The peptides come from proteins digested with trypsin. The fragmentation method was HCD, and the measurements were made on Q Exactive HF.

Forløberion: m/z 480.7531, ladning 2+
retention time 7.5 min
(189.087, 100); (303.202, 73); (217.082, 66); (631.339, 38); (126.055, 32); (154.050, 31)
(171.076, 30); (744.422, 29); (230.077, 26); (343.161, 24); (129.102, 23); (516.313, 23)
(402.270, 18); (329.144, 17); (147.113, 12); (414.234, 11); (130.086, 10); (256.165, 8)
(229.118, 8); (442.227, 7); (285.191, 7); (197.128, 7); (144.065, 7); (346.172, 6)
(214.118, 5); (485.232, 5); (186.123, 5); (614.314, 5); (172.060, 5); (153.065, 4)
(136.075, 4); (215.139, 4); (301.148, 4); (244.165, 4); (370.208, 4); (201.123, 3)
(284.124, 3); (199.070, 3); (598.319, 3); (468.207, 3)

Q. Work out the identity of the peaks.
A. y1 +K at 147.113 | y2 +K[Formyl] at 303.202 | y3 +V at 402.270 | y4 +N at 516.313 | y5 +D at 631.339 | y6 +I at 744.422 | b2 +SE at 217.082 | y1-H2O at 129.102 | y1-NH3 at 130.086 | y2-H2O at 285.191 | y5-NH3 at 614.314 | b2-H2O at 199.070 | a2 at 189.087 | internal-NV-CO at 186.123 | internal-ID-CO at 201.123 | internal-NV at 214.118 | internal-ID at 229.118 | internal-DN at 230.077 | internal-VK[Formyl] at 256.165 | internal-DNV at 329.144 | internal-IDN at 343.161 | internal-NVK[Formyl] at 370.208 | internal-IDNV at 442.227 | internal-DNVK[Formyl] at 485.232

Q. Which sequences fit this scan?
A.
* SEIDNVK[Formyl]K: high, 90%